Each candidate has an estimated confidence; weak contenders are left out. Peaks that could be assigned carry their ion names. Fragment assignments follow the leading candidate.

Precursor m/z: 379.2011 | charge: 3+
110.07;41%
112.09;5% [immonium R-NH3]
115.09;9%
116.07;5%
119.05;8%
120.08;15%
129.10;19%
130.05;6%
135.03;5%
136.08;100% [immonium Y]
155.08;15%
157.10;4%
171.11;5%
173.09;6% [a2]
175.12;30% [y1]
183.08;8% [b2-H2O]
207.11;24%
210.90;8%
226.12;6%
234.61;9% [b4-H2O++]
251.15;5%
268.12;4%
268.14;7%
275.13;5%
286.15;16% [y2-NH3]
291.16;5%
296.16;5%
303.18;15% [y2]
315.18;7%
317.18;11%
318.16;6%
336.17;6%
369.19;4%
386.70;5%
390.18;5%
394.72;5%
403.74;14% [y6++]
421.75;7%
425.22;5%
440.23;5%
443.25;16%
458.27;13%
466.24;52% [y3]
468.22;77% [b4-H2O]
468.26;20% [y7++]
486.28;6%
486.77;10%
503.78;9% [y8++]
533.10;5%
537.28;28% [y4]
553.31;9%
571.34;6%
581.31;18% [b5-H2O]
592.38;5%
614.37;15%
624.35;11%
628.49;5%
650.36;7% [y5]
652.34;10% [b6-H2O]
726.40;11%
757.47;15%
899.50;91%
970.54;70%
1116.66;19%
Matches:
1) EAERIAYQR [99%]
PTMs: none
Theoretical neutral mass: 1134.5782 Da
Precursor mass error: +2.9 ppm
Matched intensity: 42%
Bonds covered: 8 of 8
From protein: Caldesmon (CALD1, Q05682)
Location: 21-29
Precursor neutral mass: 1134.581 Da
Stretches of unproven order: none

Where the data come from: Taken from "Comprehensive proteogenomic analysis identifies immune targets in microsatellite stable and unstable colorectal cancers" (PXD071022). Sample source (organism): Homo sapiens. Experimental condition: material: primary tumor tissue (colon); clinical group: colorectal adenocarcinoma; extract: HLA class I peptides (W6/32 immunoprecipitation). Was there a digestion step? No, the peptides were measured without protease treatment. Spectra from Orbitrap Ascend.